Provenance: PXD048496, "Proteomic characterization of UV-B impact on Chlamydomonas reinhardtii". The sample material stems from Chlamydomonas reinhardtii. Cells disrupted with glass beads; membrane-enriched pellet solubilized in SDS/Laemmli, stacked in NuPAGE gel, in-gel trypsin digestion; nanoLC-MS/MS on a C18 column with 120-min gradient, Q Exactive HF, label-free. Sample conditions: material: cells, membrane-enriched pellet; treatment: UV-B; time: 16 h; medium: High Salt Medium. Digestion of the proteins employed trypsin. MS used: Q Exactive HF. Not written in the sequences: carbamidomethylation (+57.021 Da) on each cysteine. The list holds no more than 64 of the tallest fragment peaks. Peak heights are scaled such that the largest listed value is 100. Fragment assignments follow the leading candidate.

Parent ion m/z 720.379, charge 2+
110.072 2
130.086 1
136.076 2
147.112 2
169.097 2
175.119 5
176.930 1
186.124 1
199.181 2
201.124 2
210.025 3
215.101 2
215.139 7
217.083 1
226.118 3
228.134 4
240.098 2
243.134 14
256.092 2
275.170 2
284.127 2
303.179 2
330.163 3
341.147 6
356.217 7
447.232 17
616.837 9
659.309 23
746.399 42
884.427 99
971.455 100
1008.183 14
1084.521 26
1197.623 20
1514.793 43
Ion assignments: y1 = 175.119 | y2 = 303.179 | y4 = 447.232 | y6 = 659.309 | y6 2+ = 330.163 | y8 = 884.427 | y9 = 971.455 | y11 = 1197.623 | b2 = 243.134 | b3 = 356.217 | a2 = 215.139 | internal LS = 201.124 | internal PQ = 226.118 | internal QPD = 341.147
Top candidate: EILLSPQPDGSQR
Match probability: 99%
Modified residues: none | Monoisotopic mass: 1438.7416 Da | Matched intensity: 65% | Cleavages seen: 8 of 12 | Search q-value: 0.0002 | Residues whose order the peaks leave open: E1-I2, P6-Q7, P8-D9, G10-S11